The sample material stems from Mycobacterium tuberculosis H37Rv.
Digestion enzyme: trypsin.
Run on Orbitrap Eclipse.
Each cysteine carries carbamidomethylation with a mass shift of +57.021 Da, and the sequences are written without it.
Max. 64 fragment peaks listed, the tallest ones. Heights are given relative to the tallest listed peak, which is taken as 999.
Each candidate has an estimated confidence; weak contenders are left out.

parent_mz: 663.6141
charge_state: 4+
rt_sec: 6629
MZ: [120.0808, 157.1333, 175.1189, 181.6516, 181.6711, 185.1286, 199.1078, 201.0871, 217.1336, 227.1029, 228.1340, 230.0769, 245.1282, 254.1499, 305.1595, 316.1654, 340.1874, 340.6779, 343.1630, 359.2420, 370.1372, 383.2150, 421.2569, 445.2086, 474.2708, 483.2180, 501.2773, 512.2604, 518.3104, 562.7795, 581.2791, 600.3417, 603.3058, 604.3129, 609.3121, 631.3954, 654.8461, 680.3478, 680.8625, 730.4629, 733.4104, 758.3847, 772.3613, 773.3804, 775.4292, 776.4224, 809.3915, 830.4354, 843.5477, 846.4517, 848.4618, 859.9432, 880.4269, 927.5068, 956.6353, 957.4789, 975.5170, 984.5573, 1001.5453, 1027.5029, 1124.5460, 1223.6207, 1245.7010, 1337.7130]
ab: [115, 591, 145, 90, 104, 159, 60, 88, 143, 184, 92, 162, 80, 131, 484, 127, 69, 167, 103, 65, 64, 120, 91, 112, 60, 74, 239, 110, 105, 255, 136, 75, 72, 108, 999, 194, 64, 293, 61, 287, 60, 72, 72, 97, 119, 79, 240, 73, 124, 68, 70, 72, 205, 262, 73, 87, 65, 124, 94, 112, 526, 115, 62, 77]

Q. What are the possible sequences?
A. ALNDGTILPIVHAIVPFAEAPEAHR
Match probability: 99%
Competing matches: none close

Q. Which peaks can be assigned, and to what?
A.
120.0808  Imm-F
157.1333  a2
175.1189  y1
185.1286  b2
199.1078  internal PE-CO
201.0871  internal AE
217.1336  internal PF-CO
227.1029  internal PE
228.1340  internal LN
230.0769  internal ND
245.1282  internal PF
305.1595  y5^2
316.1654  internal PFA
340.6779  y6^2
343.1630  internal LND
383.2150  y3
421.2569  internal IVHA
445.2086  internal PFAE
512.2604  y4
518.3104  internal PIVHA
562.7795  y10^2
603.3058  y11-H2O^2
609.3121  y5
631.3954  internal PIVHAI
680.3478  y6
809.3915  y7
880.4269  y8
927.5068  y17^2
1027.5029  y9
1124.5460  y10
1223.6207  y11

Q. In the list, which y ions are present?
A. y1, y3, y4, y5, y6, y7, y8, y9, y10, y11 and y17.

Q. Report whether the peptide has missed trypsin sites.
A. There are none.